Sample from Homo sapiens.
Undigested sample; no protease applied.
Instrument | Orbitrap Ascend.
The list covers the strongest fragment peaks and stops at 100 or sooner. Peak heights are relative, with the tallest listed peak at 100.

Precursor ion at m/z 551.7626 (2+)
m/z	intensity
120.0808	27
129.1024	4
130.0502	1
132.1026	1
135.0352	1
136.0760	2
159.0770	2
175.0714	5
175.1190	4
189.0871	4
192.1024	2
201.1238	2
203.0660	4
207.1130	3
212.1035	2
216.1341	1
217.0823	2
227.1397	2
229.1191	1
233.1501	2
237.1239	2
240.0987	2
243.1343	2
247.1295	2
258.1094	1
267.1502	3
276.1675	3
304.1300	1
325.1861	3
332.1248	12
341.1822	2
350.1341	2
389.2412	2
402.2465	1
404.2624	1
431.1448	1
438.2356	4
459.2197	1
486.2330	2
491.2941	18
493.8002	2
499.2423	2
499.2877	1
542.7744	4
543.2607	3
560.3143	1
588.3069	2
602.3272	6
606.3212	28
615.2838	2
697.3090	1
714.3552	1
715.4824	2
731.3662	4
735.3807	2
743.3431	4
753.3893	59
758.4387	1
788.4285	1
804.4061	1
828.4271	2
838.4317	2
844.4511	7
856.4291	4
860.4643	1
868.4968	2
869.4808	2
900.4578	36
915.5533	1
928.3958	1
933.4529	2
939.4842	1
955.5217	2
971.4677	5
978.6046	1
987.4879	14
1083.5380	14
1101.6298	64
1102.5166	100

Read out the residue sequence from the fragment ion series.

Precursor neutral mass is 1101.511 Da (m/z 551.7626, charge state 2+).

y ladder (C-terminus first), start = water + proton (19.018):
y1 175.1190: +156.1012 = R
y2 276.1675: +101.0485 = T
y3 404.2624: +128.0949 = K
y4 491.2941: +87.0317 = S
y5 606.3212: +115.0271 = D
y6 753.3893: +147.0681 = F
y7 900.4578: +147.0685 = F
y8 987.4879: +87.0301 = S
Mass difference, last y ion to MH+: 115.03 = D

b ladder as read from the N-terminus, with a proton (1.007) as the base:
b2 203.0660: +202.0587 = possibly A + M, or C + V, or D + S (order not shown)
b3 350.1341: +147.0681 = F
b ion 928.3958: +578.2617 = an unassigned stretch
MH+ minus water minus the last b ion: 156.11 = R

For the matched peptide, DSFFDSKTR, the calculated mass is 1101.509 Da.

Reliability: almost certain
Fragment matches:
1102.5166,precursor
753.3893,y6
900.4578,y7
606.3212,y5
120.0808,immonium F
491.2941,y4
987.4879,y8
332.1248,b3-18
175.0714,a2
175.1190,y1
203.0660,b2
276.1675,y2
588.3069,y5-18
735.3807,y6-18
350.1341,b3
216.1341,internal SK
404.2624,y3
928.3958,b8